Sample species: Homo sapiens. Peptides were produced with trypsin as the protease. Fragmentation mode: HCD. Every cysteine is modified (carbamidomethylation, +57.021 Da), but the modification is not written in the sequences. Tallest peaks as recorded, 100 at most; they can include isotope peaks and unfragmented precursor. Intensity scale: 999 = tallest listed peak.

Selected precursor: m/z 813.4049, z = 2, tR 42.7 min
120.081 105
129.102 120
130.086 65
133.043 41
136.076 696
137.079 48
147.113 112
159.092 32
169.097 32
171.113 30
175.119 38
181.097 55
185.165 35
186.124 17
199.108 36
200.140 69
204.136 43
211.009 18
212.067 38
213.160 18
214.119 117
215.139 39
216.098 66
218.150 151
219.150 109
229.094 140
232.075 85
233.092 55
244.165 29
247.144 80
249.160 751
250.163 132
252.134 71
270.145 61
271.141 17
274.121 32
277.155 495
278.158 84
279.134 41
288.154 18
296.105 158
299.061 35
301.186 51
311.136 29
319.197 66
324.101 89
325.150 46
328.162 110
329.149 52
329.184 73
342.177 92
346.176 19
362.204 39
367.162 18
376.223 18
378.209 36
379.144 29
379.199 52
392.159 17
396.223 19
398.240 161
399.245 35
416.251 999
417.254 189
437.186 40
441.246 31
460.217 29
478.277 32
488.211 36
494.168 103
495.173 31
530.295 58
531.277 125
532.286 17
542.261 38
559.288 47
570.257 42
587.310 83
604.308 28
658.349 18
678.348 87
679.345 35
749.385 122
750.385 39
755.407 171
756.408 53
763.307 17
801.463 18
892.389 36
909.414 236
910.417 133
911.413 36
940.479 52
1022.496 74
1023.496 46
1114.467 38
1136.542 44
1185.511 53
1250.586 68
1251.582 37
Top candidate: YLVNNICAFDPTAK
Confidence: near certain
Competing matches: none
Formula: C73H112N18O22S
Calculated monoisotopic mass: 1624.7919 Da
Taxon: Homo sapiens
Observed mass: 1624.795 Da
Residues the ladder does not order: Y1-L2
Peak annotations:
147.113 y1
218.150 y2
319.197 y3
416.251 y4
531.277 y5
678.348 y6
749.385 y7
909.414 y8
1022.496 y9
1136.542 y10
1250.586 y11
277.155 b2
376.223 b3
604.308 b5
129.102 y1-H2O
130.086 y1-NH3
200.140 y2-H2O
301.186 y3-H2O
398.240 y4-H2O
892.389 y8-NH3
249.160 a2
171.113 int(PT-CO)
181.097 int(PT-H2O)
185.165 int(LV-CO)
186.124 int(VN-CO)
199.108 int(PT)
213.160 int(LV)
214.119 int(VN)
229.094 int(NN)
232.075 int(CA)
252.134 int(PTA-H2O)
270.145 int(PTA)
274.121 int(IC)
328.162 int(VNN)
342.177 int(NNI)
379.144 int(CAF)
441.246 int(LVNN)
494.168 int(CAFD)
120.081 immonium F
133.043 immonium C(cam)
136.076 immonium Y
137.079 immonium Y isotope
250.163 a2 isotope
278.158 b2 isotope
399.245 y4-H2O isotope
417.254 y4 isotope
495.173 int(CAFD) isotope
679.345 y6 isotope
750.385 y7 isotope
910.417 y8 isotope
911.413 y8 2nd isotope
1023.496 y9 isotope
1251.582 y11 isotope